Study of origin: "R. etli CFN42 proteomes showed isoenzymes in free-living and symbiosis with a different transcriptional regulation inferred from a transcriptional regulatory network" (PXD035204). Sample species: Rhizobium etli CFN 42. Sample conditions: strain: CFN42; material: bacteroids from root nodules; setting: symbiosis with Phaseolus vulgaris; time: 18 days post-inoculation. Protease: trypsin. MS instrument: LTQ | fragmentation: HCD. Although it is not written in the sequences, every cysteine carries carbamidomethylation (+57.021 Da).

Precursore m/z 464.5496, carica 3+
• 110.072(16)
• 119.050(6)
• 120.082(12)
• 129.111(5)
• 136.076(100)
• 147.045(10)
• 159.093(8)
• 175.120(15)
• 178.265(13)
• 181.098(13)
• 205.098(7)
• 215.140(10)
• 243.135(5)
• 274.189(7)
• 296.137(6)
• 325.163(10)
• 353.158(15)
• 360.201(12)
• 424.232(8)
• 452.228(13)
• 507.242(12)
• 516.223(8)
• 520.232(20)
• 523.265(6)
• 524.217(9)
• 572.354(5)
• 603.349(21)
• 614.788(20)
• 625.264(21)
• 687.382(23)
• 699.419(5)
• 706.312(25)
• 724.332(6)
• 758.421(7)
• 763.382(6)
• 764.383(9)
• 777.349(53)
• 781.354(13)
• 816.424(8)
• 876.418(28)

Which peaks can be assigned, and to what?
y1 (175.120); y3 (360.201); y4 (520.232); y5 (706.312); y6 (777.349); y7 (876.418); y8 2+ (507.242); y11 2+ (614.788); b5 (516.223); int(SAH) (296.137); int(GSAH) (353.158); immonium H (110.072); immonium Y (136.076); immonium W (159.093)

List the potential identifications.
YGSAHVAWCANR, probability 99%